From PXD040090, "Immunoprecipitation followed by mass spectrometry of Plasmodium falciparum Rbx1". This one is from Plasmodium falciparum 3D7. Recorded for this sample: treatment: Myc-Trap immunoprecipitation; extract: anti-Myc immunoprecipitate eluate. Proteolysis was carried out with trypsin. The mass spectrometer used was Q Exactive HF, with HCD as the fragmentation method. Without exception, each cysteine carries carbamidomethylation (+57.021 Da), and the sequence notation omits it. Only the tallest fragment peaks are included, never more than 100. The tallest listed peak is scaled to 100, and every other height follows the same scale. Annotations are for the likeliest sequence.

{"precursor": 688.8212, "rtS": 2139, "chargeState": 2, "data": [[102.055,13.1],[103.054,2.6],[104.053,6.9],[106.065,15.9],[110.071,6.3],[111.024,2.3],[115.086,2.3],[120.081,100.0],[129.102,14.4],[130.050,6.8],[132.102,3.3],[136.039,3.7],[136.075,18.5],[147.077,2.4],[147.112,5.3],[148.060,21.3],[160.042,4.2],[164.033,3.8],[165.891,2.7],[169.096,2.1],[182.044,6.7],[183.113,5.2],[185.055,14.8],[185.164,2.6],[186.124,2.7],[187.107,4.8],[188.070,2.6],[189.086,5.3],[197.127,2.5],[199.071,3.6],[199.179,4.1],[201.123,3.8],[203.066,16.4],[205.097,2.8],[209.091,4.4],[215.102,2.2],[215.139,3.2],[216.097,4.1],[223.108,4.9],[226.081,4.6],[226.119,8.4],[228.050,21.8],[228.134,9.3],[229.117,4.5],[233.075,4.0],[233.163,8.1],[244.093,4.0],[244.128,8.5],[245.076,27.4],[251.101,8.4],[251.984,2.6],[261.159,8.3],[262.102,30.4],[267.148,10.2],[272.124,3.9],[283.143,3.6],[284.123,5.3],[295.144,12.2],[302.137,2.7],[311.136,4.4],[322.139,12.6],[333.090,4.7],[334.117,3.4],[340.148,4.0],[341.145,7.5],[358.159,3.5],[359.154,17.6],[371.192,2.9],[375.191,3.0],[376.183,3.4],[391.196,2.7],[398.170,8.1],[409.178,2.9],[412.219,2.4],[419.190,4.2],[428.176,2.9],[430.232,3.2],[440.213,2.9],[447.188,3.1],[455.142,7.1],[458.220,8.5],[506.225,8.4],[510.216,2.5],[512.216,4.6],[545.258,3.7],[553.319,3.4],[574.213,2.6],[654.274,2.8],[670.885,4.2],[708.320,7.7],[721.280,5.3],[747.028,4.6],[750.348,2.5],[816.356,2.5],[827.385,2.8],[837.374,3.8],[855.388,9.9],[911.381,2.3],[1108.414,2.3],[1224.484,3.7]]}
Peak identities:
mz,ion
148.060,y1 +E
262.102,y2 +N
375.191,y3 +L
244.128,b2 +DK
359.154,b3 +D
458.220,b4 +V
545.258,b5 +S
708.320,b6 +Y
855.388,b7 +F
130.050,y1-H2O
244.093,y2-H2O
245.076,y2-NH3
358.159,y3-NH3
226.119,b2-H2O
341.145,b3-H2O
440.213,b4-H2O
837.374,b7-H2O
419.190,b7-H2O^2
430.232,a4
169.096,internal VS-H2O
187.107,internal VS
215.102,internal DV
223.108,internal SY-CO
228.134,internal LN
233.163,internal FL-CO
251.101,internal SY
261.159,internal FL
267.148,internal FF-CO
283.143,internal YF-CO
284.123,internal DVS-H2O
295.144,internal FF
302.137,internal DVS
311.136,internal YF
398.170,internal SYF
102.055,imm(E)
120.081,imm(F)
136.075,imm(Y)
Rank 1: DKDVSYFFLNE (99%)
Mods: none | Formula: C64H89N13O21 | Precursor mass error: -1.3 ppm | Matched intensity: 57% | Bond coverage: 9 of 10 | Source protein: Serine/threonine protein kinase VPS15, putative (PF3D7_0823000, Q8IB64) | Position in protein: 222-232 | Measured neutral mass: 1375.628 Da | Termini: one end was not made by the enzyme